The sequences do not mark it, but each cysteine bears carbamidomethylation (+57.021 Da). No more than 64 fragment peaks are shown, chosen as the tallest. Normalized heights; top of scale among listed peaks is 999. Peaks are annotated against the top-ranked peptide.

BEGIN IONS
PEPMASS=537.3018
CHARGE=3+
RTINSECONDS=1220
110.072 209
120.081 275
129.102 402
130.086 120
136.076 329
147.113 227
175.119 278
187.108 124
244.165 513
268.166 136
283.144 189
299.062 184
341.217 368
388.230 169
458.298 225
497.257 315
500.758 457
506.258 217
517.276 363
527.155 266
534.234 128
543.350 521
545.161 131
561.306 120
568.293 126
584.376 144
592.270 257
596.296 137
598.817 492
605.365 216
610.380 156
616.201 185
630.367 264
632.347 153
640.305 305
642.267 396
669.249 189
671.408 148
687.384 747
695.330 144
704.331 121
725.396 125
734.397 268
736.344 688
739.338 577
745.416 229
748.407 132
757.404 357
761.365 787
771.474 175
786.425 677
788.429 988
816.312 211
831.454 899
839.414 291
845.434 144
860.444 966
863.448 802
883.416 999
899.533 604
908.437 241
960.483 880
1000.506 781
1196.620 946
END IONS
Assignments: 147.113 -> y1 +K; 458.298 -> y4 +PTL; 605.365 -> y5 +F; 734.397 -> y6 +E; 863.448 -> y7 +E; 1000.506 -> y8 +H; 500.758 -> y8(2+); 1196.620 -> y10 +PV; 598.817 -> y10(2+); 129.102 -> y1-18; 130.086 -> y1-17; 845.434 -> y7-18; 568.293 -> b10-17(2+); 592.270 -> int(PVHEE); 739.338 -> int(PVHEEF); 110.072 -> immonium H; 120.081 -> immonium F
Call: KSVVPVHEEFPTLK
Reliability: high
Cleavages seen: 7 of 13 | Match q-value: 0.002 | From protein: Uncharacterized protein (PPAR00522_LOCUS15023, A0A7S0YKC3) | Residues: 56-69 | Cleavage: one end was not made by the enzyme

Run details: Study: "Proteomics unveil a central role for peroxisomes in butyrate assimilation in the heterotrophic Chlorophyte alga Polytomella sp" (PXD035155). The biological source of the sample is Polytomella sp. SAG 198.80. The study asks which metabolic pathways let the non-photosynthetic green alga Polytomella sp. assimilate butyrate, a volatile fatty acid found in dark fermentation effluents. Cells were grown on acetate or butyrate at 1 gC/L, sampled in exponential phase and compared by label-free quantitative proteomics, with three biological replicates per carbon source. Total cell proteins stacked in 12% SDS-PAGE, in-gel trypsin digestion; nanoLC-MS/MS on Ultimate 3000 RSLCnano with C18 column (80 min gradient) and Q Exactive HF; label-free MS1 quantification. Experimental condition: strain: SAG 198.80; material: cells; medium: HAP medium with acetate (1 gC/L); time: exponential growth phase. Digested with trypsin. Acquisition was done on Q Exactive HF.